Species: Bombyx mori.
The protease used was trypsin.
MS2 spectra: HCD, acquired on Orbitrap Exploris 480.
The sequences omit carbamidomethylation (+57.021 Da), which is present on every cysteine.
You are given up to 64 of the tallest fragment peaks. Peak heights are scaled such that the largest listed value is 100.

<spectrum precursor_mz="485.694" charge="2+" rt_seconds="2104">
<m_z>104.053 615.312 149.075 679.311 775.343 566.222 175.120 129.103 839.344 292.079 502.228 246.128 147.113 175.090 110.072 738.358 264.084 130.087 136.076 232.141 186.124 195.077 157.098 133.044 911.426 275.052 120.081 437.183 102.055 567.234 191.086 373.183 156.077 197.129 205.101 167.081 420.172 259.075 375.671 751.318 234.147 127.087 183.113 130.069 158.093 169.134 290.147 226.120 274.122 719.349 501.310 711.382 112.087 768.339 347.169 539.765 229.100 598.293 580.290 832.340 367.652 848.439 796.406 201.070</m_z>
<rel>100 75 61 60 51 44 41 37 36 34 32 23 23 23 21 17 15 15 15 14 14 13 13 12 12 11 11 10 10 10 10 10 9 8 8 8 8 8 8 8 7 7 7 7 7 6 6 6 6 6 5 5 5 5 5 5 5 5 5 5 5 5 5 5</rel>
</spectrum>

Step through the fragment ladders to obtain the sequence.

Precursor (2+) at m/z 485.694: neutral mass 969.373 Da.

Beginning at water plus a proton (19.018), read the y ions from the C-terminus:
y1 175.120: +156.102 = R
y2 290.147: +115.027 = D
y3 437.183: +147.036 = M(+15.99)
y4 566.222: +129.039 = E
y5 679.311: +113.089 = L/I
y6 839.344: +160.033 = C(+57.02)
Last y -> MH+ (whole peptide): 131.04 = M

The assignment is MCIEM(ox)DR, and calculation gives its mass as 969.372 Da. Telling L from I takes more than these masses.

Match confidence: 99%
Peak labels: 175.120 y1 +R, 290.147 y2 +D, 437.183 y3 +M(ox), 566.222 y4 +E, 679.311 y5 +I, 839.344 y6 +C, 420.172 y6++, 292.079 b2 +MC, 158.093 y1-NH3, 373.183 y3-CH4SO, 502.228 y4-CH4SO, 615.312 y5-CH4SO, 775.343 y6-CH4SO, 264.084 a2, 102.055 imm. E, 104.053 imm. M, 112.087 imm. R-NH3, 133.044 imm. C(cam)